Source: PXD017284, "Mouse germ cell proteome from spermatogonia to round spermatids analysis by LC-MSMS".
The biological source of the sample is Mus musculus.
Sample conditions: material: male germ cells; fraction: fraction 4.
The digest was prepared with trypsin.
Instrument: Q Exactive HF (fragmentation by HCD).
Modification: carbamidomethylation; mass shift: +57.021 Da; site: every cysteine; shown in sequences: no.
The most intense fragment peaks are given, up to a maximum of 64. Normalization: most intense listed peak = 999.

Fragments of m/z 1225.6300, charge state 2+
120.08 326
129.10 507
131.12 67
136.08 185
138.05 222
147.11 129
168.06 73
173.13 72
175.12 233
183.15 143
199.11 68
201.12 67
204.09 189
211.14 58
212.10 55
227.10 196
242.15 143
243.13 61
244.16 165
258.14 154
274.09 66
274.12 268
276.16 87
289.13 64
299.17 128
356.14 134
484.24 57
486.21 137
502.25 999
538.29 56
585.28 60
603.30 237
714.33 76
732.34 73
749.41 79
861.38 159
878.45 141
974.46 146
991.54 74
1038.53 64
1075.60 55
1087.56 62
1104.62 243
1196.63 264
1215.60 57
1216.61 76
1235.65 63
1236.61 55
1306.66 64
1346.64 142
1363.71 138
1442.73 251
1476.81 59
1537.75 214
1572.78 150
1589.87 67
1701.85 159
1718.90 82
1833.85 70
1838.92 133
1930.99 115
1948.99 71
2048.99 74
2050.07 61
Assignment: ICKPLHELIMQLLEETPEEK
Reliability: 99%
Mods: only the fixed ones
Molecular formula: C108H180N26O34S2
Monoisotopic mass: 2449.2597 Da
Mass error: -5.8 ppm
Explained intensity: 64%
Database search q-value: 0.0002
Source protein: Platelet-activating factor acetylhydrolase IB subunit alpha2 (Pafah1b2, Q61206)
Taxon: Mus musculus
Observed mass: 2449.245 Da
Order not fixed by the main ion series: I1-C2, K3-L5, P17-E18
Matched peaks: y1-H2O at 129.10; y1 at 147.11; internal PL-CO at 183.15; internal TP at 199.11; internal PL at 211.14; internal PE at 227.10; internal QL at 242.15; internal EL at 243.13; y2-H2O at 258.14; b2 at 274.12; y2 at 276.16; internal CK at 289.13; internal PEE at 356.14; y4-H2O at 484.24; y4 at 502.25; y5-H2O at 585.28; y5 at 603.30; y6-H2O at 714.33; y6 at 732.34; b6 at 749.41; y7 at 861.38; b7 at 878.45; y8 at 974.46; b8 at 991.54; y9 at 1087.56; b9 at 1104.62; y10 at 1215.60; precursor-H2O++ at 1216.61; b10 at 1235.65; y11 at 1346.64; b11 at 1363.71; y12-NH3 at 1442.73; b12 at 1476.81; b13 at 1589.87; y14 at 1701.85; y15 at 1838.92; b16-H2O at 1930.99; b16 at 1948.99